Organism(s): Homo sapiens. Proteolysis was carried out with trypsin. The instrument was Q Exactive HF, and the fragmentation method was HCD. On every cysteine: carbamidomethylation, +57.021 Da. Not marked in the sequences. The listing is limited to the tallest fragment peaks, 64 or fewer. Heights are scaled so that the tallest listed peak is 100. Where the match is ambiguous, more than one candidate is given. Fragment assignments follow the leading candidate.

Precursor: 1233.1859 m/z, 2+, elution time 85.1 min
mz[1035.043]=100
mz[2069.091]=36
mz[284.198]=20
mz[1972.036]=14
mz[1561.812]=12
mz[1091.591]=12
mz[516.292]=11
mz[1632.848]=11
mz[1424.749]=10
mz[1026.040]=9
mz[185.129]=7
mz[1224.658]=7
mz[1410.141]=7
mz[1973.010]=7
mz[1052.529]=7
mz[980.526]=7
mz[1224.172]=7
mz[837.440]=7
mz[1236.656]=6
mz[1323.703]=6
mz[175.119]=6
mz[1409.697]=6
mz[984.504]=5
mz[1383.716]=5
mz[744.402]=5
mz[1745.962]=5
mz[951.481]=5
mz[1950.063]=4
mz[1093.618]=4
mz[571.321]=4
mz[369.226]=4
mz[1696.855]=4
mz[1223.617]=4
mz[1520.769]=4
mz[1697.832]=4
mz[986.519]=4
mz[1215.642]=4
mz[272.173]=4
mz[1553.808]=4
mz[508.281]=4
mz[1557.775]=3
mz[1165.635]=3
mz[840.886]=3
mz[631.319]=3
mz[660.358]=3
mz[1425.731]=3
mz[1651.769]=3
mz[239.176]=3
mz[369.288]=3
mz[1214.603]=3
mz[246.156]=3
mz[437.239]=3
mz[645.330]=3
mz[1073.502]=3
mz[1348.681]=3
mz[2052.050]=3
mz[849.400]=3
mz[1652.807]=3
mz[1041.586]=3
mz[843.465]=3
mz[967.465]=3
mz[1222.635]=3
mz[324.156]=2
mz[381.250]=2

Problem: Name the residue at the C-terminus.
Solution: Arginine [R].

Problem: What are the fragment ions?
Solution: {"y_1": 175.119, "y_5": 516.292, "y_6": 631.319, "y_7": 744.402, "y_8": 843.465, "y_9": 980.526, "y_10": 1093.618, "y_11": 1222.635, "y_12": 1323.703, "y_13": 1424.749, "y_14": 1561.812, "y_15": 1632.848, "y_16": 1745.962, "y_18": 1972.036, "y_18^2": 986.519, "y_19": 2069.091, "y_19^2": 1035.043, "y_20^2": 1091.591, "b_2": 185.129, "b_3": 284.198, "b_18": 1950.063, "y_19-NH3": 2052.050, "y_19-H2O^2": 1026.040, "prec-H2O^2": 1224.172, "prec-NH3^2": 1224.658, "int(PPE)": 324.156, "int(AVLP)": 381.250, "int(LPPE)": 437.239, "int(PPELA)": 508.281}

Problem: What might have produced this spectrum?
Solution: LAVLPPELAHTTELHVLDVAGNR (high, 99%)

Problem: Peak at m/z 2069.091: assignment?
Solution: m/z 2069.091 is assigned as y_19, that is, the last 19 residues (PPELAHTTELHVLDVAGNR), charge 1+.

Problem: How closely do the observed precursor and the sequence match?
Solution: Using the theoretical m/z of 1233.1792, one obtains an error of +5.4 ppm.

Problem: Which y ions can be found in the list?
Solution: y1, y5, y6, y7, y8, y9, y10, y11, y12, y13, y14, y15, y16, y18, y19 and y20.